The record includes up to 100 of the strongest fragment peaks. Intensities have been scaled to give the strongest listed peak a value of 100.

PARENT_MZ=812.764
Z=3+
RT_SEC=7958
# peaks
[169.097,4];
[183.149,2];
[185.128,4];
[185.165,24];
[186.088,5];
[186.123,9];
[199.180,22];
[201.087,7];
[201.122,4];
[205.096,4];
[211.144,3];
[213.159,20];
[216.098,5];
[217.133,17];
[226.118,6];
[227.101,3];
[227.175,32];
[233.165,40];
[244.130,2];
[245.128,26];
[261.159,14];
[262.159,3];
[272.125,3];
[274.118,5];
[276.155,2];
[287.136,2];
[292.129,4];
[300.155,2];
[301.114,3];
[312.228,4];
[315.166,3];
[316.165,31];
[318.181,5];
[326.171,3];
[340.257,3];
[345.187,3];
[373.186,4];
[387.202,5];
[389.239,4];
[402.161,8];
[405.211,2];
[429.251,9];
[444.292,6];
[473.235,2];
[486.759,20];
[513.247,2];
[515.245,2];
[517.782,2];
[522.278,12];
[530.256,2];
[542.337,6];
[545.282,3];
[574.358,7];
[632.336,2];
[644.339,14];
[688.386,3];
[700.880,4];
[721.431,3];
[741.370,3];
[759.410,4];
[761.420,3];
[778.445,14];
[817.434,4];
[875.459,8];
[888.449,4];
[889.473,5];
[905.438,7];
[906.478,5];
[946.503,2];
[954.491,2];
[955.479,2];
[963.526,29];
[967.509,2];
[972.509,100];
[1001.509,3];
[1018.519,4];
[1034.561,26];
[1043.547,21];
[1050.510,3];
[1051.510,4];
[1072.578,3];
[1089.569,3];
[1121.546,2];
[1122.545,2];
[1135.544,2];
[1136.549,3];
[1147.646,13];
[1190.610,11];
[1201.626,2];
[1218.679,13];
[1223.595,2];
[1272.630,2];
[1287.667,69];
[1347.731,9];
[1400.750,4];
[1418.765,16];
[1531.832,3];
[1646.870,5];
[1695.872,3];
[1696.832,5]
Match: LFGSVTNADIAEALAGQGFK(+57.02)LEK [0.90]
Molecular formula: C109H174N28O35
Intensity explained: 32%
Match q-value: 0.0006
Organism: Cupriavidus metallidurans
Precursor neutral mass: 2435.270 Da
Residues the ladder does not order: L1-F2, V5-A8, G16-Q17, E22-K23
Fragment ions:
- a2, 233.165
- y8, 963.526
- y9, 1034.561
- y13, 1418.765
- b2, 261.159
- y6, 778.445
- y10, 1147.646
- y11, 1218.679
- y12, 1347.731
- internal TNAD, 402.161
- y4, 574.358
- b9, 905.438
- internal GSV-H2O, 226.118
- b4-H2O, 387.202
- y7-NH3, 889.473
- internal FGS-H2O, 274.118
- b3, 318.181
- y15, 1646.870
- y13-H2O, 1400.750
- y13-H2O++, 700.880
- b10, 1018.519
- internal FGS, 292.129
- y3, 389.239
- internal NAD, 301.114
- y6-NH3, 761.420
- internal AEA, 272.125
- y14, 1531.832
- y5, 721.431
- internal VTN, 315.166
- b11, 1089.569
- internal ADI, 300.155
- y2, 276.155
- b4, 405.211
- internal TNA, 287.136
- y9++, 517.782
- internal GSV, 244.130
- y8-NH3, 946.503

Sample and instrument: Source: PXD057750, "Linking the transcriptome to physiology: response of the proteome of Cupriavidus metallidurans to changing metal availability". Sample from Cupriavidus metallidurans CH34. Sample details: medium: Tris-buffered mineral salt medium with sodium gluconate. Digestion enzyme: trypsin. Instrument: Orbitrap Exploris 480; fragmentation: HCD.